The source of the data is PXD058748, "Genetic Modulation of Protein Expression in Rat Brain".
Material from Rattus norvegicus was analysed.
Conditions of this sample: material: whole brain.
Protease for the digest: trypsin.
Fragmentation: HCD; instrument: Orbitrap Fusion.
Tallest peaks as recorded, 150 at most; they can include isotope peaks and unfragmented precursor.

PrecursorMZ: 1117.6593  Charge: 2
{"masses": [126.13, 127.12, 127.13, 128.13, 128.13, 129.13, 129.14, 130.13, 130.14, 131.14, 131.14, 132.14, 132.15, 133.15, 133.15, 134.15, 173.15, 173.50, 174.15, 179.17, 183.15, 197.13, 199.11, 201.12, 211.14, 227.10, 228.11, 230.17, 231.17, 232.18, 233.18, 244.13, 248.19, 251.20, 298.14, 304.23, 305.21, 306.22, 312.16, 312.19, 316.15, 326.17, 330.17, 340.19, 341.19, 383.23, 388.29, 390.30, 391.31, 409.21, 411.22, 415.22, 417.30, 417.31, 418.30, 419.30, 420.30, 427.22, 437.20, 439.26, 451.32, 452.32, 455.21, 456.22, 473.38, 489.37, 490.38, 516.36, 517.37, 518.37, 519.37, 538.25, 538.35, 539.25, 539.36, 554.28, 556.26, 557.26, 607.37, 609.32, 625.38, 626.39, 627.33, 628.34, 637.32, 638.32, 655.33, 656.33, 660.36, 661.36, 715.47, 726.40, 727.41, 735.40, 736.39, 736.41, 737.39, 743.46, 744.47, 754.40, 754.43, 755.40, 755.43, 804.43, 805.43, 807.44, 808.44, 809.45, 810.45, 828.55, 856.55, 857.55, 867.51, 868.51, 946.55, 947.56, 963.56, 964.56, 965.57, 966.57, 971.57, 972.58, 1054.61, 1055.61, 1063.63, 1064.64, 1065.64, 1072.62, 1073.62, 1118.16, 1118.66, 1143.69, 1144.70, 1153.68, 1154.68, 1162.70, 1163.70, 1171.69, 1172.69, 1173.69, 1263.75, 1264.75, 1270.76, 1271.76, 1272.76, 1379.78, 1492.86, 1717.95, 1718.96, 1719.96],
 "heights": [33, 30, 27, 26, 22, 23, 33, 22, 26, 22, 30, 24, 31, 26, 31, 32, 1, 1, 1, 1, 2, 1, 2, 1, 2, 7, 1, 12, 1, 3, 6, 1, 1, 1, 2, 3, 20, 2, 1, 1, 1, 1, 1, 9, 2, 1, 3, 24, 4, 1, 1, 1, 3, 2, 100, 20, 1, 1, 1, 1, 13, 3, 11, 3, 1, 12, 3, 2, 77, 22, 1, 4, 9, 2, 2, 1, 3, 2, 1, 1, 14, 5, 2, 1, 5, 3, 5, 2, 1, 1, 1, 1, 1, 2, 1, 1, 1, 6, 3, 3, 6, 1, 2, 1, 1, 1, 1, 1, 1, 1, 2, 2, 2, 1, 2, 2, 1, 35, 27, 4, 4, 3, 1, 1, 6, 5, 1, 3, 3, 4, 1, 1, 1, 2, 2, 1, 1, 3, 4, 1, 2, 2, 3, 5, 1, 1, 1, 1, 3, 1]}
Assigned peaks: 451.32 [y1 +K(tmtpro)]; 538.35 [y2 +S]; 625.38 [y3 +S]; 754.43 [y4 +E]; 867.51 [y5 +L]; 964.56 [y6 +P]; 1063.63 [y7 +V]; 1162.70 [y8 +V]; 1263.75 [y9 +T]; 1717.95 [y13]; 418.30 [b1 +(tmtpro)-L]; 517.37 [b2 +V]; 743.46 [b4 +PE]; 856.55 [b5 +L]; 971.57 [b6 +D]; 1072.62 [b7 +T]; 1171.69 [b8 +V]; 1270.76 [b9 +V]; 607.37 [y3-18]; 736.41 [y4-18]; 946.55 [y6-18]; 1144.70 [y8-18]; 1054.61 [b7-18]; 1153.68 [b8-18]; 390.30 [a1]; 489.37 [a2]; 715.47 [a4]; 828.55 [a5]; 1143.69 [a8]; 183.15 [int(PL-28)]; 197.13 [int(VP)]; 199.11 [int(PE-28)]; 201.12 [int(TV)]; 211.14 [int(PL)]; 227.10 [int(PE)]; 298.14 [int(DTV-18)]; 312.16 [int(LDT-18)]; 316.15 [int(DTV)]; 326.17 [int(VPE)]; 330.17 [int(LDT)]; 340.19 [int(PEL)]; 415.22 [int(DTVV)]; 427.22 [int(PLES)]; 439.26 [int(VPEL)]; 455.21 [int(PELD)]; 556.26 [int(PELDT)]; 655.33 [int(PELDTV)]; 305.21 [whole tag]; 126.13 [reporter ion]; 127.12 [reporter ion]; 127.13 [reporter ion]; 128.13 [reporter ion]; 128.13 [reporter ion]; 129.13 [reporter ion]; 129.14 [reporter ion]; 130.13 [reporter ion]; 130.14 [reporter ion]; 131.14 [reporter ion]; 131.14 [reporter ion]; 132.14 [reporter ion]; 132.15 [reporter ion]; 133.15 [reporter ion]; 133.15 [reporter ion]; 134.15 [reporter ion]; 228.11 [int(PE) iso1]; 306.22 [whole tag iso1]; 341.19 [int(PEL) iso1]; 391.31 [a1 iso1]; 419.30 [b1 iso1]; 420.30 [b1 iso2]; 452.32 [y1 iso1]; 456.22 [int(PELD) iso1]; 490.38 [a2 iso1]; 518.37 [b2 iso1]; 519.37 [b2 iso2]; 539.36 [y2 iso1]; 557.26 [int(PELDT) iso1]; 626.39 [y3 iso1]; 656.33 [int(PELDTV) iso1]; 744.47 [b4 iso1]; 755.43 [y4 iso1]; 857.55 [b5 iso1]; 868.51 [y5 iso1]; 947.56 [y6-18 iso1]; 965.57 [y6 iso1]; 966.57 [y6 iso2]; 972.58 [b6 iso1]; 1055.61 [b7-18 iso1]; 1064.64 [y7 iso1]; 1065.64 [y7 iso2]; 1073.62 [b7 iso1]; 1154.68 [b8-18 iso1]; 1163.70 [y8 iso1]; 1172.69 [b8 iso1]; 1173.69 [b8 iso2]; 1264.75 [y9 iso1]
Best match: (tmtpro)-LVPELDTVVPLESSK(tmtpro)
Confidence: very strong, 99%
Chemical formula: C89[13C]14H174N18[15N]4O31 | Backbone bonds with an ion: 13 of 14 | Protein: Propionyl-CoA carboxylase beta chain, mitochondrial (Pccb, P07633) | Location: 300-314 | Precursor neutral mass: 2233.304 Da